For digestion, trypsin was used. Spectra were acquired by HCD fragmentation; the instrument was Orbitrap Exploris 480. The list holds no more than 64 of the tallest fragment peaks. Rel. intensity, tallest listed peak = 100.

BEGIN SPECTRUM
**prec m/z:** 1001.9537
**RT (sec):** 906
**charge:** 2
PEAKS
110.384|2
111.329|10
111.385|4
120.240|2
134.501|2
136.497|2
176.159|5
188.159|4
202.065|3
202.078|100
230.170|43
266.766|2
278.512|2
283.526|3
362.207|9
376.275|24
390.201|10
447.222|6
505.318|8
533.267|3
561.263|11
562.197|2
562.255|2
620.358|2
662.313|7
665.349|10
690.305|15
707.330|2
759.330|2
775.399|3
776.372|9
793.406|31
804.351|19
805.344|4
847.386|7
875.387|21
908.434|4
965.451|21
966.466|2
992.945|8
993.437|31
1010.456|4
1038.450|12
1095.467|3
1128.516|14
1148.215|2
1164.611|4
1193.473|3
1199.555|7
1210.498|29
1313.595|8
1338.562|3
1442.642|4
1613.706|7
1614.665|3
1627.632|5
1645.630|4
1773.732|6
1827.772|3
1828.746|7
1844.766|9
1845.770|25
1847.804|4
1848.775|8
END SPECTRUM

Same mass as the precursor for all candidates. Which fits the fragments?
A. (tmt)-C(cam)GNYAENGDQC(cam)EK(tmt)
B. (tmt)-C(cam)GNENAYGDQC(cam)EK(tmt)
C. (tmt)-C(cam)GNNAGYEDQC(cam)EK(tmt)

(tmt)-C(cam)GNENAYGDQC(cam)EK(tmt), option B. The b and y ions that match come to 16 for A, 22 for B and 14 for C.

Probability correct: 0.99
Marked peaks:
230.170  intact tag
362.207  a1
376.275  y1
390.201  b1
447.222  b2
505.318  y2
533.267  a3
561.263  b3
662.313  a4
665.349  y3
690.305  b4
775.399  y4-H2O
793.406  y4
804.351  b5
847.386  a6
875.387  b6
908.434  y5
965.451  y6
992.945  prec-H2O++
993.437  prec-NH3++
1010.456  a7
1038.450  b7
1095.467  b8
1128.516  y7
1193.473  b9-NH3
1199.555  y8
1210.498  b9
1313.595  y9
1338.562  b10
1442.642  y10
1613.706  y12
1627.632  b12